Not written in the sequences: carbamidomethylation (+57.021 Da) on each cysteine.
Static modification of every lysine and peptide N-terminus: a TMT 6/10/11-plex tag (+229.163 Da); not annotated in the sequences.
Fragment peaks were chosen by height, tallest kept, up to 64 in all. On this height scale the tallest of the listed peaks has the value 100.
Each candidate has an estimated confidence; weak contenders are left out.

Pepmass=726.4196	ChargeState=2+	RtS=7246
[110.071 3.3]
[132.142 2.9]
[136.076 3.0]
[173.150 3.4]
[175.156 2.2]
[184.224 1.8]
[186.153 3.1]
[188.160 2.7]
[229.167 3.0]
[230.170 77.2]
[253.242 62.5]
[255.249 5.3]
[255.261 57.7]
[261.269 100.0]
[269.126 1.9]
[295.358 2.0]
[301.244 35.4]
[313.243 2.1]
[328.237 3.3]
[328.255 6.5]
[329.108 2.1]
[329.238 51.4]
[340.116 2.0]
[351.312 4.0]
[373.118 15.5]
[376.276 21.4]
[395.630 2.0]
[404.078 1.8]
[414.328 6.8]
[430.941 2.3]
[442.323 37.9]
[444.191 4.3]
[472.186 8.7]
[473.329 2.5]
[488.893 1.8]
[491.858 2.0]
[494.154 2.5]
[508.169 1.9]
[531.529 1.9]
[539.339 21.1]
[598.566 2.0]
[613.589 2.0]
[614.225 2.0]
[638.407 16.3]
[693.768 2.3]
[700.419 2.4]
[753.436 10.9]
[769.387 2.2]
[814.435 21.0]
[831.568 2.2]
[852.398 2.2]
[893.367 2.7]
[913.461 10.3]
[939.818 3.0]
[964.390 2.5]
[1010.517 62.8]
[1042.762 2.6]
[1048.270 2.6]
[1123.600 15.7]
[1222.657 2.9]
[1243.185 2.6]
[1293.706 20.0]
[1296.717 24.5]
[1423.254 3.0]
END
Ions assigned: 230.170 tag ion | 1010.517 y6 | 329.238 b1 | 442.323 b2 | 301.244 a1 | 376.276 y1 | 539.339 y2 | 814.435 b5 | 638.407 y3 | 1123.600 y7 | 373.118 int. PCD | 753.436 y4 | 913.461 y5 | 472.186 int. PCDV | 414.328 a2 | 136.076 imm(Y)
Hits:
1. VLPCDVYK: 0.99
Molecular formula: C61[13C]8H112N12[15N]2O17S | Theoretical neutral mass: 1450.8260 Da | Precursor error: -0.9 ppm | Matched intensity: 52% | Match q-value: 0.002 | Source protein: Methyltransferase (MGAL_10B032169, A0A8B6D8H7) | Location: 100-107 | Protein's organism: Mytilus galloprovincialis | Stretches of unproven order: none

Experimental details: Source organism: Mytilus galloprovincialis. The enzyme used for digestion was trypsin. Source instrument: LTQ Orbitrap Elite.